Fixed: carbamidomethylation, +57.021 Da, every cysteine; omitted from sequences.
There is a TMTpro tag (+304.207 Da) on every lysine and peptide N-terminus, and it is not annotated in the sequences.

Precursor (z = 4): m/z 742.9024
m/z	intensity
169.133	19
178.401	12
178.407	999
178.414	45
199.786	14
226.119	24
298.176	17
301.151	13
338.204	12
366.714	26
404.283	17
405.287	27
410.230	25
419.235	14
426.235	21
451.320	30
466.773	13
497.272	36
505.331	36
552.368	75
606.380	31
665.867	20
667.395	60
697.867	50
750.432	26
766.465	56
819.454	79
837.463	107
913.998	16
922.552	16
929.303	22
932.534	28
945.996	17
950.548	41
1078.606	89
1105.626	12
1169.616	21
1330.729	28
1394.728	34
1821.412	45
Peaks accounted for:
y1 +K	451.320
y2 +T	552.368
y3 +D	667.395
y4 +V	766.465
y8	1169.616
y10 +PQ	1394.728
y10^2+	697.867
y15^2+	945.996
b2 +TV	505.331
b3 +T	606.380
b5 +SG	750.432
b6 +S	837.463
b7 +I	950.548
b8 +Q	1078.606
y10-64	1330.729
y10-64^2+	665.867
y15-64^2+	913.998
b6-18	819.454
b7-18	932.534
a7	922.552
int. PVT	298.176
int. TQA	301.151
int. SIQP	426.235
int. PVTQA	497.272
Match: TVTSGSIQPVTQAPQAGQM(ox)VDTK
Certainty: very strong, 99%
Mods: oxidation on M19; Formula: C114[13C]14H216N30[15N]4O43S; Precursor mass error: -0.9 ppm; Explained intensity: 42%; Bond coverage: 12 of 22; Protein match: Rab11 family-interacting protein 5 (RAB11FIP5, Q9BXF6); Protein positions: 561-583; Protein's organism: Homo sapiens

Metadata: Organism of origin: Homo sapiens. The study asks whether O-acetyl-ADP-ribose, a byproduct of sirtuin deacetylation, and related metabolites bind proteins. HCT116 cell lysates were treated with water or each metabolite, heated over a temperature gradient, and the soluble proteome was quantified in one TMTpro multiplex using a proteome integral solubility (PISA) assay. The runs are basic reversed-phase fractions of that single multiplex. Recorded for this sample: strain: HCT116; material: cell lysate; extract: soluble fraction after 48-58 °C heat gradient; multiplexed treatments: water control, O-acetyl-ADP-ribose, ADP-ribose, nicotinamide, NAD, AMP (1 mM each). Peptides were generated by digestion with trypsin. These are HCD spectra acquired on Orbitrap Fusion Lumos.